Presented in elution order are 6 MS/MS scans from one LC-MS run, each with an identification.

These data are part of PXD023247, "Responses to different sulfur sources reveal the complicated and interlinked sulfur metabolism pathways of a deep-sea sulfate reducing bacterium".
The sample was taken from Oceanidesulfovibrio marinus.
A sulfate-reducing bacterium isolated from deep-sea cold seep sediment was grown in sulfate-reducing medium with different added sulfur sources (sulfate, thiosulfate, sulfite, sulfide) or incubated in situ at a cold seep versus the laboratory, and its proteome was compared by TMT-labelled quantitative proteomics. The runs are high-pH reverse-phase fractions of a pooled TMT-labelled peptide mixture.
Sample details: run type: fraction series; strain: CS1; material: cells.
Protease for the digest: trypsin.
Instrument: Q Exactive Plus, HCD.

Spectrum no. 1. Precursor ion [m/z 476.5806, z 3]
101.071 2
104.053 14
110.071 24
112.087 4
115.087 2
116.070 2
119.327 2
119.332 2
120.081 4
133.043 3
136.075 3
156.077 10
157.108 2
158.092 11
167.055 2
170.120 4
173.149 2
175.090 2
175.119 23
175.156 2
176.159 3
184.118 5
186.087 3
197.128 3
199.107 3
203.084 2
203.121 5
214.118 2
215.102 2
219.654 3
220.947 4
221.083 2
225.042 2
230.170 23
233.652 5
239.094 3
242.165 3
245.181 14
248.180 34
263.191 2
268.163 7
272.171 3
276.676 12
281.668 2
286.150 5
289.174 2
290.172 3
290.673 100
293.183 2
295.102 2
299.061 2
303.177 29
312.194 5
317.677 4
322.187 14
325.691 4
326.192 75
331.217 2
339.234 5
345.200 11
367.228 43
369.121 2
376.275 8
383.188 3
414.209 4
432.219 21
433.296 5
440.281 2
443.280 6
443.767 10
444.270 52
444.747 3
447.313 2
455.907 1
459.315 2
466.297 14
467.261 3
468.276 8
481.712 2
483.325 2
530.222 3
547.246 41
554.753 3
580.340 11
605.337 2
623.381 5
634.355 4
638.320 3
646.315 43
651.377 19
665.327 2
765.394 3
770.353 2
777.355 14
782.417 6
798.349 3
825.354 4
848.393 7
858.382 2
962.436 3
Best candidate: (+229.16)-HVNAMVDEQR (near certain)
Peak annotations:
y1 175.12
y2 303.18
y3 432.22
y4 547.25
y5 646.32
y6 777.36
y7 848.39
y8 962.44
b1 367.23
b1++ 184.12
b2 466.30
b2++ 233.65
b3 580.34
b3++ 290.67
b4 651.38
b4++ 326.19
b5 782.42
y1-H2O 157.11
y1-NH3 158.09
y2-NH3 286.15
y3-H2O 414.21
y4-NH3 530.22
b3-H2O++ 281.67
b4-NH3 634.36
b4-NH3++ 317.68
b5-NH3 765.39
a1 339.23
a4 623.38
internal-AM-CO 175.09
internal-NA 186.09
internal-AM 203.08
internal-VN 214.12
internal-VD 215.10
Imm-Q 101.07
Imm-M 104.05
Imm-H 110.07
Imm-R-NH3 112.09
cleaved tag 230.17

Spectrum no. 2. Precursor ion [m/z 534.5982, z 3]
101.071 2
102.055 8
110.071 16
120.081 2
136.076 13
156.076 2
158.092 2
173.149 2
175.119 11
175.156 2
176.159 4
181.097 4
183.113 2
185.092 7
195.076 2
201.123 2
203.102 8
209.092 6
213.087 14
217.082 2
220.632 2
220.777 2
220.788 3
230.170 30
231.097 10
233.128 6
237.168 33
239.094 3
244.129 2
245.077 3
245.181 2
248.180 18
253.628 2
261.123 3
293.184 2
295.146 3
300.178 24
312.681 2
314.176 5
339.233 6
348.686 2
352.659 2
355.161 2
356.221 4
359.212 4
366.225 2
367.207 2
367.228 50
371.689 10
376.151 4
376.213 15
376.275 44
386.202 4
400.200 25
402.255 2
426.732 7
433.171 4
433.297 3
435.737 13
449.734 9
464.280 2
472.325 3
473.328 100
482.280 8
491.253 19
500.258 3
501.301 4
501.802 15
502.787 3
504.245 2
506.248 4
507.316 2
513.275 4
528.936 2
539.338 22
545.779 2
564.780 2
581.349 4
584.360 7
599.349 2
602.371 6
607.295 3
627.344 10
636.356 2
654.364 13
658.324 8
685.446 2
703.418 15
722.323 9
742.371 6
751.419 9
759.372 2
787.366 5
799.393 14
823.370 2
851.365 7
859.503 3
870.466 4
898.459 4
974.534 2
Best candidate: (+229.16)-EM(+15.99)TDEPDYK(+229.16) (near certain)
Peak annotations:
y1 376.28
y2 539.34
y3 654.36
y4 751.42
y4++ 376.21
b1 359.21
b2 506.25
b3 607.30
b4 722.32
b5 851.37
y3-H2O 636.36
y4-H2O++ 367.21
b4-CH4SO 658.32
b5-CH4SO 787.37
a5 823.37
Imm-E 102.06
Imm-Y 136.08
cleaved tag 230.17

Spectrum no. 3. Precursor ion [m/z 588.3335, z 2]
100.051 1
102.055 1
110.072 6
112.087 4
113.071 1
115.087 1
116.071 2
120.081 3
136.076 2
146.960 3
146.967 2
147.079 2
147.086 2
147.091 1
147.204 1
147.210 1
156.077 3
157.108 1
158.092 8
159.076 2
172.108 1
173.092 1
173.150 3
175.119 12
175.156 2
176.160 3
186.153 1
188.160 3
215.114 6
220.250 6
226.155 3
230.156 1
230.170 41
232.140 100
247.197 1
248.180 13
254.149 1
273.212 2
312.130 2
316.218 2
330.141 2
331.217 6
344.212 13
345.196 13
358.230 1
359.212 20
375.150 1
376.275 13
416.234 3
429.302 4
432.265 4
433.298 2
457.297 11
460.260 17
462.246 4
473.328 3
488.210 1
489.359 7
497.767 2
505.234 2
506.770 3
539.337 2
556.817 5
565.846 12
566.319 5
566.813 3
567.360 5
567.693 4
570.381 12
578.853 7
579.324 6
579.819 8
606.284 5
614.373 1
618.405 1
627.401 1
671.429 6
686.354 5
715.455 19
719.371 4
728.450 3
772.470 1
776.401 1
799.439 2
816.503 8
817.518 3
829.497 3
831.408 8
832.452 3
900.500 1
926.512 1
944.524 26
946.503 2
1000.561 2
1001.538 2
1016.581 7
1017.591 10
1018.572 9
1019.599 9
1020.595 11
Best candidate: (+229.16)-NLLTGTDGR (near certain)
Peak annotations:
y1 175.12
y2 232.14
y5 505.23
y6 606.28
y7 719.37
y8 832.45
b1 344.21
b2 457.30
b3 570.38
b4 671.43
b5 728.45
b6 829.50
b7 944.52
b8 1001.54
y1-H2O 157.11
y1-NH3 158.09
y2-NH3 215.11
y3-NH3 330.14
y5-NH3 488.21
b7-H2O 926.51
a1 316.22
a2 429.30
precursor-H2O++ 579.32
precursor-NH3++ 579.82
internal-TGTD 375.15
Imm-R-NH3 112.09
cleaved tag 230.17

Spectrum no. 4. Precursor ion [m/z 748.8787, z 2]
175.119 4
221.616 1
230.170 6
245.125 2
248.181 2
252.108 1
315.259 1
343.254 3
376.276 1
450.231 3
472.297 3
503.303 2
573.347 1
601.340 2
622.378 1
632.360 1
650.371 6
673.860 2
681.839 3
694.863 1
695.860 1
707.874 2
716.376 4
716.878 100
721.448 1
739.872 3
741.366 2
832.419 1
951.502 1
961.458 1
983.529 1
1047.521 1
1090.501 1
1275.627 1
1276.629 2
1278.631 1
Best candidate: (+229.16)-LEEM(+15.99)LGESTSR (very likely)
Peak annotations:
y1 175.12
y4 450.23
b1 343.25
b2 472.30
b3 601.34
b7 1047.52
y2-NH3 245.13
y8-CH4SO 832.42
y9-CH4SO 961.46
y10-CH4SO 1090.50
b7-CH4SO 983.53
a1 315.26
a3 573.35
precursor-CH4SO++ 716.88
precursor-H2O++ 739.87
cleaved tag 230.17

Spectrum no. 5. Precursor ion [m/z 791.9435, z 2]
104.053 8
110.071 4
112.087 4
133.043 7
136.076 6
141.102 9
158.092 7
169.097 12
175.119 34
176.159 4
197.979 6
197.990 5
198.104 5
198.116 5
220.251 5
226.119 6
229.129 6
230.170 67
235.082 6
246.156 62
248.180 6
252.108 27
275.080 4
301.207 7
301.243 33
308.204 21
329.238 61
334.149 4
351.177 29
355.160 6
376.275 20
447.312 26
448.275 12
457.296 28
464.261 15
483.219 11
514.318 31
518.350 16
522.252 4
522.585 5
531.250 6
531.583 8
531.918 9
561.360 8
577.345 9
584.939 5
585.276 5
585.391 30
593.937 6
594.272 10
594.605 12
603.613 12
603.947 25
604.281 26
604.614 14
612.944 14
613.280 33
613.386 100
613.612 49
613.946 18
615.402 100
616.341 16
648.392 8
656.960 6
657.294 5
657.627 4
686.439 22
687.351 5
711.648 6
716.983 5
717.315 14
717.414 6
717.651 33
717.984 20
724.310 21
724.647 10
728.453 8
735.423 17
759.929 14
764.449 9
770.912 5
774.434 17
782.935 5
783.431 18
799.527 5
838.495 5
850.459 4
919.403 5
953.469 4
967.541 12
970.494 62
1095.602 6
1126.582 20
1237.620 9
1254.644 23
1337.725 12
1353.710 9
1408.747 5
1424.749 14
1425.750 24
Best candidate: (+229.16)-VQGVPQEQLEAR (near certain)
Peak annotations:
y1 175.12
y2 246.16
y5 616.34
y8 970.49
y10 1126.58
y11 1254.64
b1 329.24
b2 457.30
b3 514.32
b4 613.39
b6 838.50
b7 967.54
b8 1095.60
b10 1337.73
y1-NH3 158.09
y2-NH3 229.13
y8-NH3 953.47
y11-NH3 1237.62
a1 301.24
a4 585.39
precursor-H2O++ 782.94
precursor-NH3++ 783.43
internal-PQE 355.16
internal-PQEQ 483.22
Imm-R-NH3 112.09
cleaved tag 230.17

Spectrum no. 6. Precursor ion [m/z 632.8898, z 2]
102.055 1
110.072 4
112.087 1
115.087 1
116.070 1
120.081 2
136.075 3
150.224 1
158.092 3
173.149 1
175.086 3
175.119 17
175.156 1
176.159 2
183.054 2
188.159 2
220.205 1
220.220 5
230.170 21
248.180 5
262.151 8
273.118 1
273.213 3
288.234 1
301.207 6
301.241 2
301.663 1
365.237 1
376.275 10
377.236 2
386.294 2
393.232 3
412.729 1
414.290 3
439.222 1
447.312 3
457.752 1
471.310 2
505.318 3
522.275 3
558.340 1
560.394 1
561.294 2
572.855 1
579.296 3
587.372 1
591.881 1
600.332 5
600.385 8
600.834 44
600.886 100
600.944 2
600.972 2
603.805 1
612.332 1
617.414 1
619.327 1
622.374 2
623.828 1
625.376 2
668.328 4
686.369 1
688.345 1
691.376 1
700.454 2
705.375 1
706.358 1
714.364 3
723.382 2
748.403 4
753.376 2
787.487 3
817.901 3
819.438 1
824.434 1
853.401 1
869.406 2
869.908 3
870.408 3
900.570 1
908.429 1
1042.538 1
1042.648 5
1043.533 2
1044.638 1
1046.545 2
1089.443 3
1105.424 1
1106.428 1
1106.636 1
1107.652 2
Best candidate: (+229.16)-ALGSM(+15.99)IAK(+229.16) (very likely)
Peak annotations:
y1 376.28
y2 447.31
y3 560.39
b1 301.21
b2 414.29
b3 471.31
b4 558.34
b5 705.38
y6-CH4SO 787.49
y7-CH4SO 900.57
a1 273.21
a2 386.29
precursor-CH4SO++ 600.89
cleaved tag 230.17